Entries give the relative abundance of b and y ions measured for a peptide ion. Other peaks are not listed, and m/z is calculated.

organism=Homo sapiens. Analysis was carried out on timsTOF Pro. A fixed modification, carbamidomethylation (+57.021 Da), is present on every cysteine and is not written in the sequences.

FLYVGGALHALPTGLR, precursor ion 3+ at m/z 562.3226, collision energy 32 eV
#1 261.160	46 [b2+]
#2 424.223	40 [b3+]
#3 432.756	60 [y8++]
#4 524.817	49 [y10++]
#5 543.325	54 [y5+]
#6 553.327	38 [y11++]
#7 581.838	77 [y12++]
#8 620.348	10 [b12++]
#9 631.372	61 [y13++]
#10 656.409	63 [y6+]
#11 712.904	100 [y14++]
#12 727.446	17 [y7+]
#13 769.446	46 [y15++]
#14 864.505	85 [y8+]
#15 977.589	41 [y9+]
#16 1105.648	16 [y11+]
#17 1162.669	40 [y12+]

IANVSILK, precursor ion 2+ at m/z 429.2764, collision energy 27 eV
#1 260.197	86 [y2+]
#2 373.281	66 [y3+]
#3 460.313	80 [y4+]
#4 485.272	64 [b5+]
#5 559.381	60 [y5+]
#6 598.356	59 [b6+]
#7 673.424	91 [y6+]
#8 744.461	100 [y7+]

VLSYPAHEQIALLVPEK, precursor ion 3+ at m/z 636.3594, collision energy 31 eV
#1 373.208	61 [y3+]
#2 472.277	67 [y4+]
#3 585.361	40 [y5+]
#4 631.345	100 [b6+]
#5 638.867	40 [y11++]
#6 674.385	81 [y12++]
#7 698.445	32 [y6+]
#8 722.912	97 [y13++]
#9 769.482	44 [y7+]
#10 847.959	90 [y15++]
#11 904.501	44 [y16++]
#12 1010.624	25 [y9+]
#13 1025.505	28 [b9+]
#14 1139.667	44 [y10+]
#15 1322.710	42 [b12+]
#16 1347.763	60 [y12+]

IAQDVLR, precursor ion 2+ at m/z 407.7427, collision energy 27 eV
#1 288.203	43 [y2+]
#2 313.187	58 [b3+]
#3 527.282	36 [b5+]
#4 630.357	61 [y5+]
#5 701.394	100 [y6+]